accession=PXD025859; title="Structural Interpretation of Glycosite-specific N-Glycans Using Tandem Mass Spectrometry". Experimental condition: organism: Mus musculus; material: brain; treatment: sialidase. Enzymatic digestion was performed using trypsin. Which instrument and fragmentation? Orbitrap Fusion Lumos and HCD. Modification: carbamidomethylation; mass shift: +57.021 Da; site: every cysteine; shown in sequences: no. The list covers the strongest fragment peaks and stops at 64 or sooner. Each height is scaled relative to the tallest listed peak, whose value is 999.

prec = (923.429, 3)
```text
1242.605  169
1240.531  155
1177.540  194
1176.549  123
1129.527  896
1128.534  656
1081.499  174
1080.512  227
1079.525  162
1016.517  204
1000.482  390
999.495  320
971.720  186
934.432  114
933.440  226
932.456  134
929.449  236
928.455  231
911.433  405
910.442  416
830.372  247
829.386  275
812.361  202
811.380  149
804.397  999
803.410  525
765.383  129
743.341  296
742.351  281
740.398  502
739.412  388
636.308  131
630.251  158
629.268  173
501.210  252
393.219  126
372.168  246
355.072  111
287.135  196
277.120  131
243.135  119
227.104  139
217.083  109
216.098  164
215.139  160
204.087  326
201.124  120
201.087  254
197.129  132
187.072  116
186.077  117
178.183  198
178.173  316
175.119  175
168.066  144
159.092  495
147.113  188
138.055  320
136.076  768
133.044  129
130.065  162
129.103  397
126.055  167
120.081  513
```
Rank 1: AYHEQ(+0.98)LSVAEITNACFEPANQ(+0.98)M(+15.99)VK (prob. 45%) or AYHEQ(+0.98)LSVAEITNACFEPAN(+0.98)QM(+15.99)VK (prob. 20%) or AYHEQLSVAEITN(+0.98)ACFEPANQ(+0.98)M(+15.99)VK (prob. 10%) or AYHEQLSVAEITNACFEPANQ(+0.98)M(+15.99)VK with an M+1 precursor (prob. 10%)
Observed mass: 2767.265 Da
Matched peaks for the first candidate: immonium F (120.081) | y1-H2O (129.103) | immonium C(cam) (133.044) | immonium Y (136.076) | y1 (147.113) | internal IT-H2O (197.129) | internal AE (201.087) | internal LS (201.124) | internal IT (215.139) | internal TN (216.098) | internal EP (227.104) | internal Q(+0.98)L (243.135) | internal FE (277.120) | internal TNA (287.135) | b3 (372.168) | y3 (393.219) | b4 (501.210) | b5 (630.251) | y5 (636.308) | y7-CH4SO (740.398) | b6 (743.341) | y7 (804.397) | y14-H2O++ (811.380) | b7-H2O (812.361) | b7 (830.372) | b8-H2O (911.433) | b8 (929.449) | y8 (933.440) | b9 (1000.482) | y9-CH4SO (1016.517) | y9 (1080.512) | b10 (1129.527) | y10-CH4SO (1176.549) | y10 (1240.531) | b11 (1242.605)